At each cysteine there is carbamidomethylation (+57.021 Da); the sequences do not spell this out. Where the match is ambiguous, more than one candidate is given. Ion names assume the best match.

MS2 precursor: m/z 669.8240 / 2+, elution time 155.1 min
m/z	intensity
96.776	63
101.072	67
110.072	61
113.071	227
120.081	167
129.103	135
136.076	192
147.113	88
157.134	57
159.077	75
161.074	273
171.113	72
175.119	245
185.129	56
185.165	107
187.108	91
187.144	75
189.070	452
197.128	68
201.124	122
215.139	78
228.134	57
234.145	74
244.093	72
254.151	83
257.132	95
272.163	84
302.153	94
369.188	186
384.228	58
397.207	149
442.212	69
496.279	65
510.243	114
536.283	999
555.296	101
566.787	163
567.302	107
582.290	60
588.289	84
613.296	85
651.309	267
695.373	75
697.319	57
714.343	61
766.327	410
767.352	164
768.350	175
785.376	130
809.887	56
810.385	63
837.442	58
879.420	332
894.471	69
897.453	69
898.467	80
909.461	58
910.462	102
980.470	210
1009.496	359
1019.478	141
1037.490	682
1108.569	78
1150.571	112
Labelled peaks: {"136.076": "Y immonium", "157.134": "int. LA-28", "159.077": "int. AS", "161.074": "a2", "175.119": "y1", "185.129": "int. LA", "189.070": "b2", "201.124": "int. SL", "254.151": "int. LAS-18", "272.163": "int. LAS", "302.153": "b3", "442.212": "b5-18", "510.243": "y9-18^2", "536.283": "y4", "555.296": "b6-18", "566.787": "y10-18^2", "651.309": "y5", "879.420": "y7", "1019.478": "y9-18", "1037.490": "y9", "1150.571": "y10"}
Top candidate: GMLASLDDPYTR
Conf.: near certain, 99%
Modified residues: none | Elemental formula: C57H91N15O20S | Calculated mass: 1337.6286 Da | Mass error: +3.7 ppm | Neutral mass: 1337.633 Da | Order not shown by the fragments: G1-M2, A4-S5, L6-D7, P9-T11

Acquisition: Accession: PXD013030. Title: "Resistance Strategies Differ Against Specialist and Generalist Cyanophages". Experimental condition: organism: Synechococcus; treatment: cyanophage infection. Protease used: trypsin. Instrument used: Q Exactive. Fragmentation used: HCD.